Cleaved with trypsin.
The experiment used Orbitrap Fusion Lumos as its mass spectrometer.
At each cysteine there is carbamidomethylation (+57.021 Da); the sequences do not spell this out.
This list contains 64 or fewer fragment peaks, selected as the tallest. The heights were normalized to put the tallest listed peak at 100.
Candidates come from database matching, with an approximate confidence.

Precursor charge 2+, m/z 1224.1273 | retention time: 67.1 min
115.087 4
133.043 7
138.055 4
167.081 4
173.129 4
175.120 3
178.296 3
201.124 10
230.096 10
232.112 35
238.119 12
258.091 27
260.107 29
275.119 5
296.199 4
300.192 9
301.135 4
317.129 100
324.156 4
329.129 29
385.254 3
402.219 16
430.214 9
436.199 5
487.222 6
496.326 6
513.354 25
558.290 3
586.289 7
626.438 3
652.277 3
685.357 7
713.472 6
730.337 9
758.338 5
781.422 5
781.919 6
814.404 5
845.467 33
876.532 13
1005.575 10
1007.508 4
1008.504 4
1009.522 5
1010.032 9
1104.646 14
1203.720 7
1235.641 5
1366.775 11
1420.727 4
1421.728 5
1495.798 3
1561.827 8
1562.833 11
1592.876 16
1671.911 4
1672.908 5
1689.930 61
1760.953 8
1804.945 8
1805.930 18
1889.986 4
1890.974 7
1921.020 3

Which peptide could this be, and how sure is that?
CVGLPCAPPEYVVEYSIPLRK
Probability correct: 99%

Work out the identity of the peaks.
513.354 = y4, 626.438 = y5 +I, 713.472 = y6 +S, 876.532 = y7 +Y, 1005.575 = y8 +E, 1104.646 = y9 +V, 1203.720 = y10 +V, 1366.775 = y11 +Y, 1592.876 = y13 +PE, 1689.930 = y14 +P, 845.467 = y14^2, 1760.953 = y15 +A, 1921.020 = y16 +C, 1009.522 = y17^2 +P, 260.107 = b2 +CV, 317.129 = b3 +G, 430.214 = b4 +L, 758.338 = b7 +PCA, 496.326 = y4-NH3, 1671.911 = y14-H2O, 1672.908 = y14-NH3, 133.043 = a1, 232.112 = a2, 402.219 = a4, 730.337 = a7, 173.129 = int(SI-CO), 201.124 = int(SI), 230.096 = int(PC-CO), 258.091 = int(PC), 324.156 = int(PPE), 329.129 = int(PCA), 487.222 = int(PPEY), 586.289 = int(PPEYV), 652.277 = int(PCAPPE), 685.357 = int(PPEYVV), 1010.032 = y17^2+i

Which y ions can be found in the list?
y4, y5, y6, y7, y8, y9, y10, y11, y13, y14, y15, y16 and y17.

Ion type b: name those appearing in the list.
b2, b3, b4 and b7.

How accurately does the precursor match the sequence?
Theoretical m/z = 1224.1267, thus error = +0.5 ppm.

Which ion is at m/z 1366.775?
The peak at m/z 1366.775 belongs to y11, i.e. the last 11 residues (YVVEYSIPLRK), charge 1+.